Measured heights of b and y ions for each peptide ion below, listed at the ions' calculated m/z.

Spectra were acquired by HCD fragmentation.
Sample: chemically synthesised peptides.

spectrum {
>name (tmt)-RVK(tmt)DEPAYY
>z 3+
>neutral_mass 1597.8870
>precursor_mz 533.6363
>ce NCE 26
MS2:
182.081: I = 21 y1
345.145: I = 20 y2
421.802: I = 3 b3²⁺
479.316: I = 100 b4²⁺
513.234: I = 13 y4
543.837: I = 52 b5²⁺
592.364: I = 5 b6²⁺
627.882: I = 81 b7²⁺
642.277: I = 20 y5
709.414: I = 54 b8²⁺
}

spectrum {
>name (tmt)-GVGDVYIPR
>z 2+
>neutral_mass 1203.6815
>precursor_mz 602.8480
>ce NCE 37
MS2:
175.119: I = 41 y1
272.172: I = 32 y2
287.192: I = 9 b1
385.256: I = 4 y3
386.260: I = 8 b2
443.282: I = 4 b3
548.319: I = 5 y4
558.308: I = 92 b4
647.388: I = 89 y5
657.377: I = 73 b5
762.414: I = 4 y6
819.436: I = 20 y7
820.440: I = 100 b6
918.504: I = 7 y8
933.524: I = 26 b7
}

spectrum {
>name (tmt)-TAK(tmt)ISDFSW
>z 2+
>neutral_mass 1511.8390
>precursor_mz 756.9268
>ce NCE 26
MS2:
205.097: I = 2 y1
292.129: I = 4 y2
331.218: I = 3 b1
402.255: I = 3 b2
436.802: I = 7 b4²⁺
480.318: I = 6 b5²⁺
537.832: I = 100 b6²⁺
611.366: I = 32 b7²⁺
654.882: I = 54 b8²⁺
754.341: I = 1 y6
759.513: I = 3 b3
872.597: I = 3 b4
959.629: I = 1 b5
1074.656: I = 3 b6
1111.599: I = 2 y7
1182.636: I = 4 y8
1221.724: I = 2 b7
1308.756: I = 1 b8
}

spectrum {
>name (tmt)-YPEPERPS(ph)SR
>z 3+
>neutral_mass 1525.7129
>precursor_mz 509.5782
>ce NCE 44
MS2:
175.119: I = 33 y1
262.151: I = 13 y2
393.234: I = 100 b1
490.286: I = 5 b2
501.266: I = 5 b6²⁺
619.329: I = 45 b3
845.424: I = 3 b5
}

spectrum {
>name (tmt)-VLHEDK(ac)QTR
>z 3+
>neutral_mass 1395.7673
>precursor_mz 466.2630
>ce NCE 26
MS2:
175.119: I = 21 y1
276.167: I = 17 y2
287.669: I = 4 y4²⁺
290.194: I = 99 b3²⁺
329.239: I = 11 b1
354.716: I = 63 b4²⁺
404.225: I = 22 y3
409.704: I = 9 y6²⁺
412.229: I = 53 b5²⁺
442.323: I = 100 b2
478.233: I = 16 y7²⁺
497.282: I = 16 b6²⁺
561.311: I = 14 b7²⁺
574.331: I = 35 y4
579.382: I = 41 b3
611.835: I = 8 b8²⁺
689.358: I = 79 y5
708.424: I = 4 b4
818.400: I = 76 y6
}

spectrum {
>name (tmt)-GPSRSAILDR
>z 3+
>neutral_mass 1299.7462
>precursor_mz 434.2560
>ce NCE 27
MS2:
175.119: I = 44 y1
258.661: I = 1 y4²⁺
287.192: I = 3 b1
290.146: I = 2 y2
314.192: I = 11 b4²⁺
357.708: I = 3 b5²⁺
393.227: I = 2 b6²⁺
403.230: I = 9 y3
449.769: I = 10 b7²⁺
471.276: I = 2 b3
506.311: I = 10 b8²⁺
507.788: I = 2 y9²⁺
516.314: I = 6 y4
563.825: I = 100 b9²⁺
587.351: I = 5 y5
674.383: I = 8 y6
}

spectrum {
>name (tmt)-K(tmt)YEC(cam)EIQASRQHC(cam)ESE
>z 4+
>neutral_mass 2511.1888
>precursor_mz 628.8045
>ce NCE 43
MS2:
148.060: I = 32 y1
235.092: I = 19 y2
294.218: I = 9 b1²⁺
375.749: I = 10 b2²⁺
440.271: I = 41 b3²⁺
520.286: I = 39 b4²⁺
524.166: I = 3 y4
575.312: I = 31 b10³⁺
584.807: I = 100 b5²⁺
587.428: I = 5 b1
617.998: I = 24 b11³⁺
641.349: I = 28 b6²⁺
663.684: I = 24 b12³⁺
705.379: I = 20 b7²⁺
740.897: I = 6 b8²⁺
784.413: I = 7 b9²⁺
862.464: I = 6 b10²⁺
926.493: I = 4 b11²⁺
1032.416: I = 3 y8
1103.453: I = 3 y9
1168.607: I = 3 b5
}

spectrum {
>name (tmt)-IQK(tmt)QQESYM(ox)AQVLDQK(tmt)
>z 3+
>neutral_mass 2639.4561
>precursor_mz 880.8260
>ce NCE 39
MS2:
343.254: I = 26 b1
376.276: I = 45 y1
414.789: I = 8 b3²⁺
471.313: I = 15 b2
478.818: I = 12 b4²⁺
504.334: I = 100 y2
542.848: I = 23 b5²⁺
607.369: I = 50 b6²⁺
619.361: I = 46 y3
650.885: I = 58 b7²⁺
732.445: I = 75 y4
805.934: I = 12 b9²⁺
828.571: I = 4 b3
831.514: I = 35 y5
841.453: I = 7 b10²⁺
905.482: I = 7 b11²⁺
956.629: I = 6 b4
959.572: I = 7 y6
1030.609: I = 10 y7
1084.688: I = 4 b5
1213.730: I = 3 b6
1300.763: I = 3 b7
}

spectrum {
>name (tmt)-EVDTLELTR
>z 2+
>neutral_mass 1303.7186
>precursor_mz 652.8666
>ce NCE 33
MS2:
175.119: I = 73 y1
276.167: I = 9 y2
359.213: I = 45 b1
389.251: I = 57 y3
458.281: I = 16 b2
518.293: I = 5 y4
573.308: I = 100 b3
674.356: I = 32 b4
732.425: I = 85 y6
787.440: I = 26 b5
847.452: I = 13 y7
916.482: I = 67 b6
946.520: I = 22 y8
1029.567: I = 17 b7
1130.614: I = 9 b8
}

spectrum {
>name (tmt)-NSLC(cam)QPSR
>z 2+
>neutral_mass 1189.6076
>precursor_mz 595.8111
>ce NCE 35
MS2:
175.119: I = 100 y1
344.213: I = 16 b1
359.204: I = 29 y3
431.245: I = 22 b2
487.262: I = 8 y4
544.329: I = 26 b3
647.293: I = 7 y5
704.360: I = 33 b4
760.377: I = 7 y6
832.418: I = 42 b5
847.409: I = 16 y7
1016.503: I = 33 b7
}